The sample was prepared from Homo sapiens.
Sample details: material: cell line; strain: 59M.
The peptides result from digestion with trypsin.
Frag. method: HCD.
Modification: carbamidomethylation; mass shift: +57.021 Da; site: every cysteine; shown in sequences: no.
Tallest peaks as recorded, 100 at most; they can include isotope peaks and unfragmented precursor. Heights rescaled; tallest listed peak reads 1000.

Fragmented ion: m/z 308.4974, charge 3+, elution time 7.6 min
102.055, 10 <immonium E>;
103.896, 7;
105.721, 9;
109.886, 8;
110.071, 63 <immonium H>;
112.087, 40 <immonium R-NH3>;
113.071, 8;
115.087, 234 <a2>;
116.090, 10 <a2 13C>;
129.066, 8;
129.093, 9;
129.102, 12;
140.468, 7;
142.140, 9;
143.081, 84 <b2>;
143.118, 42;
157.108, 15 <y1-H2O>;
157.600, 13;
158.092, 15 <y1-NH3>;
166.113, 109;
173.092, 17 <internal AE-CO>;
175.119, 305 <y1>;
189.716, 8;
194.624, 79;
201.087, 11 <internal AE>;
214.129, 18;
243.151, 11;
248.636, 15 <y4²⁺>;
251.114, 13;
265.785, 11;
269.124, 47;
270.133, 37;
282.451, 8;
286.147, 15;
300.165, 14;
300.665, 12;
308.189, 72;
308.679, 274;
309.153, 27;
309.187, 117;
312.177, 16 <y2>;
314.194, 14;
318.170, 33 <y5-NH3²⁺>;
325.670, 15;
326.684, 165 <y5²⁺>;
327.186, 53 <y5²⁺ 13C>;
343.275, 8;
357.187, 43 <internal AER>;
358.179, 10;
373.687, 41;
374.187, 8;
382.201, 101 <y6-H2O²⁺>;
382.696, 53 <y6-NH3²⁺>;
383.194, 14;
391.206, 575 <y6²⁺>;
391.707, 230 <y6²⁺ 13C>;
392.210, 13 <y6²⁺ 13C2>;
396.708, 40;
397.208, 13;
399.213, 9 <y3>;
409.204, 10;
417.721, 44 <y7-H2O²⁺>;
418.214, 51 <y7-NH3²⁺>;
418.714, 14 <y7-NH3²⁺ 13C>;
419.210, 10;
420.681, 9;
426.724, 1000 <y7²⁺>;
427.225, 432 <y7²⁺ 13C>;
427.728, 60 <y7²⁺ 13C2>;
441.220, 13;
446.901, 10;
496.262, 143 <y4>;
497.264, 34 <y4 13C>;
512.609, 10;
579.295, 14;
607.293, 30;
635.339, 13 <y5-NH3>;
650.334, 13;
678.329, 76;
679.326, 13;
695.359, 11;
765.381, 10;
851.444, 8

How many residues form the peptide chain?
It contains 8 residues.

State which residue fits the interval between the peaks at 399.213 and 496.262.
The gap comes to 97.049. The residue that fits is proline (P), residue mass 97.053.

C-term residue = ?
Arginine [R].

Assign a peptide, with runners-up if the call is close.
AAERPSHR
Match confidence: confident

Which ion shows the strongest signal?
It is y7²⁺ at m/z 426.724: the last 7 residues (AERPSHR), charge 2+.

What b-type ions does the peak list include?
b2.

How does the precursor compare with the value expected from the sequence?
Theoretical m/z = 308.4984, thus error = -3.2 ppm.

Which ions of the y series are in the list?
y1, y2, y3, y4, y5, y6 and y7.